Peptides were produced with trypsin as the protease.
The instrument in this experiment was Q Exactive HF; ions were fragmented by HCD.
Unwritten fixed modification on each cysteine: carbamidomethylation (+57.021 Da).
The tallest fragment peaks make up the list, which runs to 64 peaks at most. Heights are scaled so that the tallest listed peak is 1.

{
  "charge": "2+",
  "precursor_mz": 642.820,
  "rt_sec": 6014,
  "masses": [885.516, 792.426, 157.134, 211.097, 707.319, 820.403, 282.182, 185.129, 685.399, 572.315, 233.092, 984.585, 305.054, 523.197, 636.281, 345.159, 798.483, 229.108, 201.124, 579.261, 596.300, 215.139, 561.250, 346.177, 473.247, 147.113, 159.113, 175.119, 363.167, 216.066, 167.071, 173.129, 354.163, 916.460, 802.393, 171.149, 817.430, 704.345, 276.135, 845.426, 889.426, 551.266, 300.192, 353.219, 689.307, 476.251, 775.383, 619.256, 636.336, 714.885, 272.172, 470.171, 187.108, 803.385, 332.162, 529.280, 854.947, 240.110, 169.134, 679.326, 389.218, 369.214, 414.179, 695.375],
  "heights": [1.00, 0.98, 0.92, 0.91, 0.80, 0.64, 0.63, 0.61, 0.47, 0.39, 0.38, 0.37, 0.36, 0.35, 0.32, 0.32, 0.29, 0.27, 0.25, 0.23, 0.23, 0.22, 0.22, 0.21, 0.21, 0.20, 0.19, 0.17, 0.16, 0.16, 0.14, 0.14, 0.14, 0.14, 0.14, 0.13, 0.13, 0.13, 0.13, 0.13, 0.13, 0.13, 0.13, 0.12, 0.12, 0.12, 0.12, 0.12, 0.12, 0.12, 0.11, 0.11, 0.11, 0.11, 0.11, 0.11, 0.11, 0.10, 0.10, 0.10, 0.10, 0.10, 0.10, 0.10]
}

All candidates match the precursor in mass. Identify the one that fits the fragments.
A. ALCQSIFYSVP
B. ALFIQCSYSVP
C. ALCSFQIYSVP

C, which is ALCSFQIYSVP. Matches among the b and y ions: 4 for A, 3 for B and 6 for C.

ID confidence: 99%
Annotated peaks:
215.139 → y2
185.129 → b2
345.159 → b3
579.261 → b5
707.319 → b6
820.403 → b7
414.179 → b4-H2O
561.250 → b5-H2O
689.307 → b6-H2O
802.393 → b7-H2O
157.134 → a2
551.266 → a5
679.326 → a6
363.167 → internal-SFQ
389.218 → internal-FQI
476.251 → internal-SFQI
523.197 → internal-CSFQ